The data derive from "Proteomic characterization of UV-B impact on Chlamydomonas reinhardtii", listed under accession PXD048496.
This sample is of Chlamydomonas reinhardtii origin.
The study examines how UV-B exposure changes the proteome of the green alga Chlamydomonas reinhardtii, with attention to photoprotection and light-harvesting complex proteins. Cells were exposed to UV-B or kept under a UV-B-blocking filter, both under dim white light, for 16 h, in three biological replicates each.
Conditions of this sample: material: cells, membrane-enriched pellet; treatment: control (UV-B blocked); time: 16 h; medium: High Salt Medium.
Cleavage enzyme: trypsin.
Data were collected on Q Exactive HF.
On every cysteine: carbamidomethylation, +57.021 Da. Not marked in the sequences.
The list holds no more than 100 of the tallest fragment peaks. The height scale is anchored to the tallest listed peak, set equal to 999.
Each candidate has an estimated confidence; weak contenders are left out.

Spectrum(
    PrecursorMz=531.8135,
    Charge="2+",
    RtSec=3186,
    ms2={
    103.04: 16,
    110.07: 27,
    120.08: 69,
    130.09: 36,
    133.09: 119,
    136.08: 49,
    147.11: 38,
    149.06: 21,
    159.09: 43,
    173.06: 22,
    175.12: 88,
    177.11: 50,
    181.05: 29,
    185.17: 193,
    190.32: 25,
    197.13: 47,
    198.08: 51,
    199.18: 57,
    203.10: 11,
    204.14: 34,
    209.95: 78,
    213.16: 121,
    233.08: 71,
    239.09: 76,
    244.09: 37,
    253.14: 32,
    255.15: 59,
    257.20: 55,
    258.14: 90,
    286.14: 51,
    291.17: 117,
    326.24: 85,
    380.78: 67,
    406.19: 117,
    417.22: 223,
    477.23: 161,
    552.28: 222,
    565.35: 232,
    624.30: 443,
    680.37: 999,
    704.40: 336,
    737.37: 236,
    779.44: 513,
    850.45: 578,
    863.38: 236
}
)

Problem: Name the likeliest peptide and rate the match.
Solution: IVLLFADSGK
Certainty: very high, 99%

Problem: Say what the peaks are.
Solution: 147.11 y1 | 204.14 y2 | 291.17 y3 | 406.19 y4 | 477.23 y5 | 624.30 y6 | 737.37 y7 | 850.45 y8 | 213.16 b2 | 326.24 b3 | 130.09 y1-NH3 | 417.22 y8-NH3++ | 185.17 a2 | 120.08 immonium F

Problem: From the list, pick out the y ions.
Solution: y1, y2, y3, y4, y5, y6, y7 and y8.

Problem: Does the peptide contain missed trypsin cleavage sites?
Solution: None were missed.

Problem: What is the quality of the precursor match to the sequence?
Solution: Error +0.3 ppm vs. calculated m/z 531.8133.